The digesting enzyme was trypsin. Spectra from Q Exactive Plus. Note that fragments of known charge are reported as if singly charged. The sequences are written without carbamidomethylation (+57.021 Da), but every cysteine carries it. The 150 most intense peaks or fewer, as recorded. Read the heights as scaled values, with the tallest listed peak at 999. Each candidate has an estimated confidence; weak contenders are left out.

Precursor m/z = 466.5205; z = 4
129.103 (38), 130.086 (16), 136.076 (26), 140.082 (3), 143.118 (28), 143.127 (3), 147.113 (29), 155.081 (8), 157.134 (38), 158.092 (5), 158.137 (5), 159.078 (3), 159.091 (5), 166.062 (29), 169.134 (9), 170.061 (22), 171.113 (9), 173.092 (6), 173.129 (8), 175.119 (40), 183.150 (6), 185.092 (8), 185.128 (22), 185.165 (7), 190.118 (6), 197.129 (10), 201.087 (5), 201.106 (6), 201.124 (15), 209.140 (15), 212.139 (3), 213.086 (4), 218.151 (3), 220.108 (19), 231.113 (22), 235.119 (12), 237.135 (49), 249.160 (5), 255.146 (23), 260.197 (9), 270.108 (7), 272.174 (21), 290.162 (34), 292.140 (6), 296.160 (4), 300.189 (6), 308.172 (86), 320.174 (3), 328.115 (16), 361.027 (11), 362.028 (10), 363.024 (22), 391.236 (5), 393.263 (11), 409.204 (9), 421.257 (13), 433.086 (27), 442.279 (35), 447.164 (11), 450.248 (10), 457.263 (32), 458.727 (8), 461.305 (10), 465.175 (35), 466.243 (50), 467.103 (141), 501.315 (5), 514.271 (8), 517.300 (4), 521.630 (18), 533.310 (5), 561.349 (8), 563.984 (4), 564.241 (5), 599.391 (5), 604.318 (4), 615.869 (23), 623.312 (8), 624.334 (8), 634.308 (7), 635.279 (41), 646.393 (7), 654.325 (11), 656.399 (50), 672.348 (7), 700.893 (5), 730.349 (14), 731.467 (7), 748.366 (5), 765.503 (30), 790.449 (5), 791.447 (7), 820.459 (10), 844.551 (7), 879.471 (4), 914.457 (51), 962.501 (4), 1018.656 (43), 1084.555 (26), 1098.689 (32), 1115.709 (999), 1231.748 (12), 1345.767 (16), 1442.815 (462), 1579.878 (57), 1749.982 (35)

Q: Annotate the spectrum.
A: 143.118 internal-AV-CO; 157.134 a2; 158.092 y1-NH3; 158.137 a2 iso1; 171.113 internal-AV; 175.119 y1; 185.092 internal-PD-CO; 185.128 b2; 209.140 internal-VH-CO; 213.086 internal-PD; 235.119 internal-HP; 237.135 internal-VH; 255.146 y2-NH3; 272.174 y2; 308.172 internal-AVH; 328.115 internal-PDD; 393.263 a4; 421.257 b4; 442.279 y4; 461.305 y8++; 465.175 internal-HPDD; 466.243 internal-DPPR; 501.315 y9-NH3++; 561.349 internal-PPRPI; 615.869 y11++; 730.349 b7-H2O; 748.366 b7; 765.503 y7; 790.449 y14++; 1018.656 y9; 1098.689 y10-NH3; 1115.709 y10; 1345.767 y12; 1442.815 y13; 1579.878 y14; 1749.982 y16

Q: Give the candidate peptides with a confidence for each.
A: LAVHPDDPPRPILGLPR
ID confidence: 99%
Runners-up: -

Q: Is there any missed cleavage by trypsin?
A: No site was missed.

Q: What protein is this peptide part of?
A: Mannonate dehydratase (uxuA, A0AA42U8L0), residues 230 to 246; the same sequence is also encoded elsewhere (other genes: 1).